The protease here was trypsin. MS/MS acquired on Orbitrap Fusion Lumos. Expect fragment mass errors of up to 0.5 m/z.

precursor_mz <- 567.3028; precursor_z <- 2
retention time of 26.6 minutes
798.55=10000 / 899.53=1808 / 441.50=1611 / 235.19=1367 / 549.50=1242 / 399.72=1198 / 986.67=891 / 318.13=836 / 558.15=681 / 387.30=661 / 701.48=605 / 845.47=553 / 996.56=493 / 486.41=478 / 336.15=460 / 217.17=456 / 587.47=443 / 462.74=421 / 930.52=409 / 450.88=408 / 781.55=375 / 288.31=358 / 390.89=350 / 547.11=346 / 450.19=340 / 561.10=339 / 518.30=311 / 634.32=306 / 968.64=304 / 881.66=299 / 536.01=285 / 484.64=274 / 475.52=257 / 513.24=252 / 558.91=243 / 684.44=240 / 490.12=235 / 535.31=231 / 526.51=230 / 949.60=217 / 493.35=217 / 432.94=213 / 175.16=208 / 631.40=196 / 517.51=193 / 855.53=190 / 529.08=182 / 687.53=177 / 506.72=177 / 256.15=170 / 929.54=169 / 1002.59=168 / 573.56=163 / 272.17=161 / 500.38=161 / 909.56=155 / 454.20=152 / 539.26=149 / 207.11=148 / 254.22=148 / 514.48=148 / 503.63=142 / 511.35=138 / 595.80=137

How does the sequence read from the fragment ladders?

Precursor at m/z 567.3028 and 2+, hence neutral mass 1132.591 Da.

Start at 19.018 (water plus a proton) and follow the y series from the C-terminus:
y1 175.16: +156.14 = R
y2 288.31: +113.15 = L/I
y3 387.30: +98.99 = V
y 701.48: +314.18 = possibly K/Q + W (order not shown)
y 798.55: +97.07 = P
y 899.53: +100.98 = T
y 986.67: +87.14 = S
Interval from the last y ion to the full peptide (MH+): 146.93 = maybe F, or M(+15.99)

The b-ion series, read from the N-terminus, with a start of 1.007 (one proton):
b2 235.19: +234.18 = possibly A + Y, or F + S, or H + P, or M(+15.99) + S (order not shown)
b3 336.15: +100.96 = T

Together the steps give <gap 146.93>STP<gap 314.18>VLR, with each open stretch written as its mass. Each L may be isoleucine.

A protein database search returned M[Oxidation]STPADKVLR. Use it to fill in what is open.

The gap of 146.93 is M[Oxidation], calculated 147.035.
The gap of 314.18 is ADK, calculated 314.159.
The whole peptide comes to 1132.591 Da, against 1132.591 measured.

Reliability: near certain, 99%
Peaks accounted for:
y1+: 175.16
b2-H2O+: 217.17
b2+: 235.19
y2+: 288.31
b3-H2O+: 318.13
b3+: 336.15
y3+: 387.30
y7++: 399.72
y8-H2O++: 441.50
y6-NH3+: 684.44
y6+: 701.48
y7-NH3+: 781.55
y7+: 798.55
y8-H2O+: 881.66
y8+: 899.53
y9-H2O+: 968.64
y9+: 986.67